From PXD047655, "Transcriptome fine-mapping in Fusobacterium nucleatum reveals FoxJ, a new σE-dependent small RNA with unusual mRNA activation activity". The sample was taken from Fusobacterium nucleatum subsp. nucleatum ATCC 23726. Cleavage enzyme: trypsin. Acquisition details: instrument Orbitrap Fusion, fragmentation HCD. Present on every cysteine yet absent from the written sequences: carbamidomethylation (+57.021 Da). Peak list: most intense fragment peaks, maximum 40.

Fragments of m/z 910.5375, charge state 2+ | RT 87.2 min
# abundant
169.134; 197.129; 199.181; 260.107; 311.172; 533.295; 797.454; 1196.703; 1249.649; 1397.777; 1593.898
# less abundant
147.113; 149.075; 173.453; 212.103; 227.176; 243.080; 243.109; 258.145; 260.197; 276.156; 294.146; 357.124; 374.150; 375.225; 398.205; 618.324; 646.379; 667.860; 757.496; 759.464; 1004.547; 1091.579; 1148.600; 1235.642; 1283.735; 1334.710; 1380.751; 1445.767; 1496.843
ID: IIPVNSPNIDRIEVLK, probability 0.99
Formula: C82H142N22O24
Monoisotopic mass: 1819.0567 Da
Mass error: +2.0 ppm
Intensity explained: 41%
Protein: Large ribosomal subunit protein bL19 (rplS, Q8RG80)
Fragment assignments:
147.113,y1
199.181,a2
227.176,b2
260.197,y2
311.172,int PVN
398.205,int PVNS
757.496,y6
797.454,y14 2+
1196.703,y10
1283.735,y11
1380.751,y12-NH3
1397.777,y12
1496.843,y13
1593.898,y14